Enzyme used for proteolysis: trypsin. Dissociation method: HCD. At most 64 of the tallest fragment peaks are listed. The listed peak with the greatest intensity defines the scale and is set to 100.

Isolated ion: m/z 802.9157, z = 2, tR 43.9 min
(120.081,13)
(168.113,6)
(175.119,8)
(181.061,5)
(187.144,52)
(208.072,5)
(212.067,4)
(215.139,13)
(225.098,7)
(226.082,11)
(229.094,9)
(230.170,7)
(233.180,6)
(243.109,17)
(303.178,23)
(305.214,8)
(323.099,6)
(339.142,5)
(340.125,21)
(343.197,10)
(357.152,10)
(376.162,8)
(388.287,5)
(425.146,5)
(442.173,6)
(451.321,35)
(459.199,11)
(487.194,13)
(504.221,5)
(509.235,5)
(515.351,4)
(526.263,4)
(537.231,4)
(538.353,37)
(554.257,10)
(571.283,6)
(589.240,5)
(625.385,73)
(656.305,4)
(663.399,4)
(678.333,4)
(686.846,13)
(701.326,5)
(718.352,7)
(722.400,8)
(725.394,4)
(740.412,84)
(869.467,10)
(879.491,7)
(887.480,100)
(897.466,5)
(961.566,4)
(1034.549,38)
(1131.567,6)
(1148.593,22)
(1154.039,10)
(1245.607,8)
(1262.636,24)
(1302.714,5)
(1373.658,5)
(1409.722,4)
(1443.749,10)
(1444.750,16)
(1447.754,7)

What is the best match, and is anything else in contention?
1. TIQNNFFDSSK(+304.21) | confident, 99%

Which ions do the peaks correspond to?
887.480: y5+ | 740.412: y4+ | 625.385: y3+ | 187.144: a2+ | 1034.549: y6+ | 538.353: y2+ | 451.321: y1+ | 1262.636: y8+ | 1148.593: y7+ | 243.109: int(QN) | 215.139: b2+ | 686.846: y9-H2O++ | 120.081: imm(F) | 554.257: b5-NH3+ | 357.152: int(QNN) | 343.197: b3+ | 869.467: y5-H2O+ | 229.094: int(NN) | 1245.607: y8-NH3+ | 305.214: cleaved tag | 722.400: y4-H2O+ | 376.162: int(NNF) | 718.352: b6+ | 571.283: b5+ | 1131.567: y7-NH3+ | 504.221: int(QNNF) | 1373.658: y9-NH3+ | 701.326: b6-NH3+